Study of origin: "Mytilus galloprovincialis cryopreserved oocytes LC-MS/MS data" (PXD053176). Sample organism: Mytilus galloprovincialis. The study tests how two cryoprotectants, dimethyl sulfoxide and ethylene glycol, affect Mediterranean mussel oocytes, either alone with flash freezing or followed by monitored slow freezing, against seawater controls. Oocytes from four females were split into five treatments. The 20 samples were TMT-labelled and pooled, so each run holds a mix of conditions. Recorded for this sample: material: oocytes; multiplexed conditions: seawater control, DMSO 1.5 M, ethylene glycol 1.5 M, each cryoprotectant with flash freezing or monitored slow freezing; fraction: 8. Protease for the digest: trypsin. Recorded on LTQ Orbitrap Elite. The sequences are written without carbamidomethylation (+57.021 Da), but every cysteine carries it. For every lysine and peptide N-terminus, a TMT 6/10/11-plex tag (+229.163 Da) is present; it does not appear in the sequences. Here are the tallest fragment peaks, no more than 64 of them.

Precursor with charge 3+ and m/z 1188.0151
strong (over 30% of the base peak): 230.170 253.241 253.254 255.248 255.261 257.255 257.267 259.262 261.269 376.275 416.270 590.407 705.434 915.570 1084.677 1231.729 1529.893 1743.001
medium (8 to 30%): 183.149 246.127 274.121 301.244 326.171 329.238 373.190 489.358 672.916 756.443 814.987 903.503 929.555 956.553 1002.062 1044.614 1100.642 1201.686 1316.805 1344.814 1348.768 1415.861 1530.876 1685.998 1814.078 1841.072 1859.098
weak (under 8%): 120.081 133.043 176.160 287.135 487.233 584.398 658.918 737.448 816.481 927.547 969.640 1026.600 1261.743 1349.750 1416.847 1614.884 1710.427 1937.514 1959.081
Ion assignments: 120.08 [imm(F)], 133.04 [imm(C(cam))], 230.17 [tag ion], 246.13 [internal CL-CO], 274.12 [internal CL], 287.14 [internal TGQ], 301.24 [a1], 326.17 [internal PLD], 329.24 [b1], 373.19 [internal VCL], 376.28 [y1], 416.27 [b2], 489.36 [y2], 590.41 [y3], 672.92 [b8²⁺], 705.43 [y4], 756.44 [b11-H2O²⁺], 814.99 [b12²⁺], 816.48 [internal PVKDF], 915.57 [y6], 969.64 [b5], 1026.60 [y7-NH3], 1084.68 [b6], 1100.64 [y8], 1201.69 [y9], 1231.73 [b7], 1344.81 [b8], 1348.77 [y10], 1415.86 [b9], 1529.89 [b11], 1686.00 [b13], 1743.00 [b14]
Rank 1: VSPVKDFIAGGVGGVCLVFTGQPLDTIK
Probability: 99%
Elemental formula: C155[13C]12H272N35[15N]3O44S | Calculated mass: 3561.0249 Da | Precursor mass error: -0.4 ppm | Explained intensity: 59% | Source protein: Solute carrier family 25 (Mitochondrial carnitine/acylcarnitine transporter), member 20/29 (MGAL_10B029202, A0A8B6DIR2) | Measured neutral mass: 3561.023 Da | Order not shown by the fragments: P3-K5, V15-V18, G21-Q22, P23-L24